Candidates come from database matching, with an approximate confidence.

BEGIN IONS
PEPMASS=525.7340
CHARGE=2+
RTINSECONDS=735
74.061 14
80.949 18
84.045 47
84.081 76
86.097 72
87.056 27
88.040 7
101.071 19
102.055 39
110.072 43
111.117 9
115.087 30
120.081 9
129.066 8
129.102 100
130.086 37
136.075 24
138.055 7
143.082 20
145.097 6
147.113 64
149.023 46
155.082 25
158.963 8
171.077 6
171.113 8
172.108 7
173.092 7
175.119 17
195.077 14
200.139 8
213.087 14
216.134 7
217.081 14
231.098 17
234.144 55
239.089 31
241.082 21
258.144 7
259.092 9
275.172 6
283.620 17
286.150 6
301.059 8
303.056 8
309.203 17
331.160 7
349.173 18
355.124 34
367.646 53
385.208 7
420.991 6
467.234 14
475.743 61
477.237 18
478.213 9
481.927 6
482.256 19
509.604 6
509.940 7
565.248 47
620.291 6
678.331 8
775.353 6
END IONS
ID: EENLSEDSK (almost certain, 99%)
Chemical formula: C41H67N11O21 | Calculated mass: 1049.4513 Da | Matched intensity: 51% | Bond coverage: 7 of 8 | Protein's organism: Homo sapiens
Annotated peaks: 129.102 = y1-H2O | 84.081 = immonium K-NH3 | 86.097 = immonium L/I | 147.113 = y1 | 234.144 = y2 | 84.045 = immonium E-H2O | 565.248 = y5 | 102.055 = a1 | 130.086 = y1-NH3 | 355.124 = b3-H2O | 87.056 = immonium N | 241.082 = b2-H2O | 349.173 = y3 | 231.098 = a2 | 259.092 = b2 | 478.213 = y4 | 678.331 = y6 | 216.134 = y2-H2O | 88.040 = immonium D | 331.160 = y3-H2O | 775.353 = y7-NH3

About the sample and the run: Organism: Homo sapiens. Cleaved with trypsin. Spectra were recorded on Q Exactive using HCD fragmentation.